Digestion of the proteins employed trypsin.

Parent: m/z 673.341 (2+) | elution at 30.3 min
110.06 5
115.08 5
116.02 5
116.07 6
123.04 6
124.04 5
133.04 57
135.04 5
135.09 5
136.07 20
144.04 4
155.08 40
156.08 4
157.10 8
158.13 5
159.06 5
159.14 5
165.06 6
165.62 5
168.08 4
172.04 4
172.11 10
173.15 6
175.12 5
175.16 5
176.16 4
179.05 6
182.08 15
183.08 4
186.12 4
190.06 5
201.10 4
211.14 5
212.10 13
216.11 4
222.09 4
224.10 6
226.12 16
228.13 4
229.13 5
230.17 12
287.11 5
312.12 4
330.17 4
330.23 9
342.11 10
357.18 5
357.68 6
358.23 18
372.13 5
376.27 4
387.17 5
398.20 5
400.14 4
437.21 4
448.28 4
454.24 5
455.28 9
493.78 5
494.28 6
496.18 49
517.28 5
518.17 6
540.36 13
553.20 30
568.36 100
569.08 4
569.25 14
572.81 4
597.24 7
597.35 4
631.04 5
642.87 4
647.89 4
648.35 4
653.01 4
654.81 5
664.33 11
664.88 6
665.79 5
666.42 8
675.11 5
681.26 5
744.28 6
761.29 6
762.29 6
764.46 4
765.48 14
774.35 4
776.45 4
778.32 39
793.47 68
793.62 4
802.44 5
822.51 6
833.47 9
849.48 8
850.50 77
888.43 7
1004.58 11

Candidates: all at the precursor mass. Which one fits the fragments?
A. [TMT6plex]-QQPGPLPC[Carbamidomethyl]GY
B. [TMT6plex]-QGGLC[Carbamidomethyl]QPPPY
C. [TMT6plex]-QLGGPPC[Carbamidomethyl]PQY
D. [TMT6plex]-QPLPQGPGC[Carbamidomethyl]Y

Final answer: D, [TMT6plex]-QPLPQGPGC[Carbamidomethyl]Y. b and y ions that find a matching peak: 4 for A, 2 for B, 2 for C and 12 for D.

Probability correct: 99%
Ion assignments: 133.04 = immonium C(cam), 136.07 = immonium Y, 155.08 = internal GP, 156.08 = internal GP isotope, 182.08 = y1, 212.10 = internal GPG, 226.12 = internal PQ, 230.17 = cleaved tag, 330.23 = a1, 342.11 = y2, 358.23 = b1, 372.13 = internal GPGC[Carbamidomethyl], 437.21 = internal PQGPG, 455.28 = b2, 496.18 = y4, 540.36 = a3, 553.20 = y5, 568.36 = b3, 664.33 = precursor-H2O 2+, 681.26 = y6, 761.29 = y7-NH3, 765.48 = a5, 776.45 = b5-NH3, 778.32 = y7, 793.47 = b5, 822.51 = a6, 833.47 = b6-NH3, 850.50 = b6, 1004.58 = b8